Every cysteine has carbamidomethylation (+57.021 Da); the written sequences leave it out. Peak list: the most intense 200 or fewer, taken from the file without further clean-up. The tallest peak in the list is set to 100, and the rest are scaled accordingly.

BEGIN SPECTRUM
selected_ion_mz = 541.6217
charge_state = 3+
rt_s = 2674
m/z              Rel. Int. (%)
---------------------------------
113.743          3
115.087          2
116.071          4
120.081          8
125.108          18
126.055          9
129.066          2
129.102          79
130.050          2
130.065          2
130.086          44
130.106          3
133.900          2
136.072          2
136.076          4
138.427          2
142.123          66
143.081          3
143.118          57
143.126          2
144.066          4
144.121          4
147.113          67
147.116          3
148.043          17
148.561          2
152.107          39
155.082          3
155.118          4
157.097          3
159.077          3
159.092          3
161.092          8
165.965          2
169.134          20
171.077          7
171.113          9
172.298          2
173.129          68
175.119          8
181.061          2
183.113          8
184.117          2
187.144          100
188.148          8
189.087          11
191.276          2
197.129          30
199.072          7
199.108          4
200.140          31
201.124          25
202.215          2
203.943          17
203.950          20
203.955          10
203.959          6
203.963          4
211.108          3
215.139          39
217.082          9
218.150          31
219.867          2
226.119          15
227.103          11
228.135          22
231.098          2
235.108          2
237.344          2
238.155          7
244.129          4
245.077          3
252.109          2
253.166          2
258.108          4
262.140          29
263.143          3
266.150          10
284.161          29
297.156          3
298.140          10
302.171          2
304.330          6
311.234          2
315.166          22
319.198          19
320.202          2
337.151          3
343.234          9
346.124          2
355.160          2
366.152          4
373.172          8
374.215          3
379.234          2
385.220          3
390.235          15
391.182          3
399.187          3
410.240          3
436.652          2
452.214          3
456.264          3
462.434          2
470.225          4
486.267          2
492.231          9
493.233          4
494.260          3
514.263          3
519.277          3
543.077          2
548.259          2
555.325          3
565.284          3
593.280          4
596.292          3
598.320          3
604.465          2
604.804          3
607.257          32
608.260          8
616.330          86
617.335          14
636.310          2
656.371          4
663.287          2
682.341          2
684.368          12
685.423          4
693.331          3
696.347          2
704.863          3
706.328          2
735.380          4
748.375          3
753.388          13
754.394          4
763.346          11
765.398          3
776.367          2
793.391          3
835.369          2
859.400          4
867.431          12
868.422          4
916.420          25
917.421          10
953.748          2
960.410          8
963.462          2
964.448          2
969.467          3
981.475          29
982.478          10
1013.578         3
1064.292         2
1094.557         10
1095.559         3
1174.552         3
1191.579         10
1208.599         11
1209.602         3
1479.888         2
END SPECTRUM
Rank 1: LTSLNLNNHPEATAK
Chance of being right: 99%
PTMs: none; Molecular formula: C69H115N21O24; Backbone bonds with an ion: 13 of 14; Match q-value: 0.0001; Neutral mass: 1621.843 Da; Residues whose order the peaks leave open: L1-T2
Labelled peaks: y1-H2O 129.102; y1-NH3 130.086; y1 147.113; a2 187.144; a2+i 188.148; b2-H2O 197.129; y2-H2O 200.140; y2-NH3 201.124; b2 215.139; y2 218.150; internal ATA-H2O 226.119; internal ATA 244.129; b3-H2O 284.161; internal SLN-H2O 297.156; internal PEA 298.140; b3 302.171; internal SLN 315.166; y3 319.198; y3+i 320.202; internal NNH 366.152; internal EATA 373.172; y4 390.235; internal PEAT 399.187; internal PEATA 470.225; y5 519.277; y11-NH3²⁺ 596.292; y6-H2O 598.320; y11²⁺ 604.804; y6 616.330; y6+i 617.335; y13-NH3²⁺ 696.347; y13²⁺ 704.863; y7-H2O 735.380; y7 753.388; y7+i 754.394; y8 867.431; y9-H2O 963.462; y9-NH3 964.448; y9 981.475; y9+i 982.478; y10 1094.557; y10+i 1095.559; y11-NH3 1191.579; y11 1208.599; y11+i 1209.602

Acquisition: Proteolytic enzyme: trypsin. Mass spectrometer: Q Exactive.